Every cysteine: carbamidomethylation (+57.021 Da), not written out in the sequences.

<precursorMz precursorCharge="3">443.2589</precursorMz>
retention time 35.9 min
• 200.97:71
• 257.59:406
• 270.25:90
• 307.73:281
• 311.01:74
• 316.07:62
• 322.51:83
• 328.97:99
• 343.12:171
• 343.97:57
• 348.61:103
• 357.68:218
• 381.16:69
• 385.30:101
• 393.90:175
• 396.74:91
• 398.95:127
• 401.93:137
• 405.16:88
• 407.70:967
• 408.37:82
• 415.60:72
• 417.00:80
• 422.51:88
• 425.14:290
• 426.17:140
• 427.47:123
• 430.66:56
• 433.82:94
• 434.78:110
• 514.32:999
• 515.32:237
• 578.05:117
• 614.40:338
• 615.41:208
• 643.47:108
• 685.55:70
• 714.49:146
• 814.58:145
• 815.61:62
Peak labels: 514.32 y4 | 257.59 y4²⁺ | 643.47 y5 | 714.49 y6 | 357.68 y6²⁺ | 307.73 b6²⁺ | 685.55 b7 | 343.12 b7²⁺ | 814.58 b8 | 385.30 b4-NH3 | 407.70 b8²⁺ or y7²⁺ | 815.61 b8 isotope
Best candidate: TKATLVAEPLER
Confidence in the match: 99%
Modified residues: none; Chemical formula: C58H102N16O19; Matched intensity: 52%; Backbone bonds with an ion: 3 of 11; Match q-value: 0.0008; Observed mass: 1326.755 Da; Order taken from the database: T1-V6, P9-R12

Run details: Cleaved with trypsin. Spectra from LTQ Orbitrap Elite. Fragment tolerance: 0.5 m/z.